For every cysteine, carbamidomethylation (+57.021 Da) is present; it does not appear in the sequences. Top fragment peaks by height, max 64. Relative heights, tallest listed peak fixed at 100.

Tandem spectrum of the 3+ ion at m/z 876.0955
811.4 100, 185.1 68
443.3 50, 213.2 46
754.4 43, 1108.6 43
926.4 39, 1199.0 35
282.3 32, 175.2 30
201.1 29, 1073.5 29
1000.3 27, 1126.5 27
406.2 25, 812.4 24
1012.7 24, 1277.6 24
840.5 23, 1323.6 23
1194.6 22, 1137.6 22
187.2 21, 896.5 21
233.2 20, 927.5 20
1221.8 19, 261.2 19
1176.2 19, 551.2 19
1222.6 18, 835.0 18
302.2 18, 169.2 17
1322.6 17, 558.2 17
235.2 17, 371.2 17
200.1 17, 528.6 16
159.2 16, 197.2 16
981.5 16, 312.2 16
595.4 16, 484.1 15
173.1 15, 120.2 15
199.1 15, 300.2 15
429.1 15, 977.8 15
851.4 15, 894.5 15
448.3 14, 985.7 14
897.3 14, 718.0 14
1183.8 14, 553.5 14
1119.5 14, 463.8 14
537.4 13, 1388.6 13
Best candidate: IVSVDLHTDQIQGFFDGPVDHMR (99%)
Chemical formula: C116H176N32O36S
Calculated monoisotopic mass: 2625.2646 Da
Mass error: +0.0 ppm
Species: Mycolicibacterium smegmatis
Stretches of unproven order: I1-V2, V4-Q10, G13-F14, H21-M22
What each peak is:
m/z 120.2: imm F
m/z 175.2: y1
m/z 185.1: a2
m/z 213.2: b2
m/z 300.2: b3
m/z 371.2: a4
m/z 406.2: y7^2
m/z 443.3: y3
m/z 537.4: y9^2
m/z 558.2: y4
m/z 754.4: y6
m/z 811.4: y7
m/z 812.4: y7 13C
m/z 926.4: y8
m/z 927.5: y8 13C
m/z 985.7: b18^2
m/z 1073.5: y9
m/z 1108.6: b10
m/z 1221.8: b11
m/z 1222.6: b11 13C
m/z 1277.6: y11

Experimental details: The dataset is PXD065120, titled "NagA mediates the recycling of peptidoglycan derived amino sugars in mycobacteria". The sample under study is from Mycolicibacterium smegmatis. Whole-cell proteomics of Mycobacterium smegmatis wild type and a nagA deletion mutant grown in 7H9 medium to mid-exponential phase. The study asks how loss of the GlcNAc-6-P deacetylase NagA changes cell wall related protein abundance. Enzymatic digestion was performed using trypsin. Instrument for these spectra: Orbitrap Fusion. MS2 resolution: low (0.5 m/z tolerance).